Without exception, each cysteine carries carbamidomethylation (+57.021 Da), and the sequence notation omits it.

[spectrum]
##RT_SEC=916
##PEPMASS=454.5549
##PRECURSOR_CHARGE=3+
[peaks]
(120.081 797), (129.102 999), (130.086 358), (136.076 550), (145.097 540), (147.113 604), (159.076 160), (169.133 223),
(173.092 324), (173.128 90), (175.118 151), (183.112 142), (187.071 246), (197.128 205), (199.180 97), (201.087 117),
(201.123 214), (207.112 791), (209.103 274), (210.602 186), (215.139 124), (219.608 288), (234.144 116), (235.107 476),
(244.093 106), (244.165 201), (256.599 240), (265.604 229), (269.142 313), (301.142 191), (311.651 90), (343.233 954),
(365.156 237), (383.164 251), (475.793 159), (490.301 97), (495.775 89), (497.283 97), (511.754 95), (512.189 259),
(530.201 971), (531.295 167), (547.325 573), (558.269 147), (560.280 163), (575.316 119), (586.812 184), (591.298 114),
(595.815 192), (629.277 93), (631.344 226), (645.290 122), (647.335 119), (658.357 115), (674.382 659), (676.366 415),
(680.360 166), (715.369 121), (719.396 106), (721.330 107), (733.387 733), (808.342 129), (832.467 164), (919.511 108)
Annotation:
* 120.081 = imm. F
* 129.102 = y1-H2O
* 130.086 = y1-NH3
* 147.113 = y1
* 159.076 = int. GE-CO
* 169.133 = int. PV-CO
* 187.071 = int. GE
* 197.128 = int. PV
* 209.103 = b2
* 244.093 = int. GEG
* 256.599 = b5-H2O²⁺
* 265.604 = b5²⁺
* 343.233 = y3
* 365.156 = b4-H2O
* 383.164 = b4
* 490.301 = y4
* 512.189 = b5-H2O
* 530.201 = b5
* 547.325 = y5
* 658.357 = y6-H2O
* 676.366 = y6
* 715.369 = y7-H2O
* 733.387 = y7
Proposed peptide: AHSSM[Oxidation]VGEGFPVK
Confidence: 99%
Modifications: oxidation on M5 | Formula: C59H92N16O19S | Monoisotopic mass: 1360.6445 Da | Mass error: -1.2 ppm | Matched intensity: 52% | Bonds covered: 9 of 12 | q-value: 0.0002 | Residues whose order the peaks leave open: A1-H2, P11-V12

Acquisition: Enzyme: trypsin. Fragmentation | HCD.